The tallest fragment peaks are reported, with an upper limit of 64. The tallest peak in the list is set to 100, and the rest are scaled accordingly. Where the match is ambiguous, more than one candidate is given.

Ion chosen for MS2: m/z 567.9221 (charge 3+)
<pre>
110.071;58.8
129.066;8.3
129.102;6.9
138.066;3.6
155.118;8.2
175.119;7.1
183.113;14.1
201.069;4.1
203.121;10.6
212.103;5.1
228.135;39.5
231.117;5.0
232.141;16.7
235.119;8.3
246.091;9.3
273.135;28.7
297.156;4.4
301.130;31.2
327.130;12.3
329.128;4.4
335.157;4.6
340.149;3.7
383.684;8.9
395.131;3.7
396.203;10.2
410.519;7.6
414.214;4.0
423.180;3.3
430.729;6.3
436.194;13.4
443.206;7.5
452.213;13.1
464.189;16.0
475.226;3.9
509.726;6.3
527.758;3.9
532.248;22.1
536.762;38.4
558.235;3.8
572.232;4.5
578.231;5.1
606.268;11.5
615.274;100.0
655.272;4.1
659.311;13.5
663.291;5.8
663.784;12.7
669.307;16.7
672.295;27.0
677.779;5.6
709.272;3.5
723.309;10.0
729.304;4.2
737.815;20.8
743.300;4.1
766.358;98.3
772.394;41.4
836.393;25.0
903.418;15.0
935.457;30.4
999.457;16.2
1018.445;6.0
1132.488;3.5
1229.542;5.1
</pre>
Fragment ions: y1+ +R at 175.119, y2+ +G at 232.141, y5+ +GGE at 475.226, y6+ +G at 532.248, y7+ +H at 669.307, y7++ at 335.157, y8+ +P at 766.358, y8++ at 383.684, y9+ +H at 903.418, y9++ at 452.213, y10+ +D at 1018.445, y10++ at 509.726, y11+ +N at 1132.488, y12+ +P at 1229.542, y12++ at 615.274, y13++ +N at 672.295, y14++ +M at 737.815, b2+ +GA at 129.066, b3+ +V at 228.135, y9-H2O++ at 443.206, y11-NH3++ at 558.235, y12-H2O++ at 606.268, y13-H2O++ at 663.291, y13-NH3++ at 663.784, y14-NH3++ at 729.304, int(VM-CO) at 203.121, int(NP) at 212.103, int(VM) at 231.117, int(HP) at 235.119, int(MN) at 246.091, int(PND) at 327.130, int(PNDH) at 464.189, H immonium at 110.071
Proposed sequence: GAVMNPNDHPHGGGEGR
Confidence in the match: 99%
Competing matches: none found
PTMs: none; Molecular formula: C68H104N26O24S; Calculated mass: 1700.7437 Da; Error: +0.4 ppm; Backbone bonds with an ion: 13 of 16

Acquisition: Digestion protease: trypsin. The spectra come from Orbitrap Exploris 480, and fragmentation was by HCD.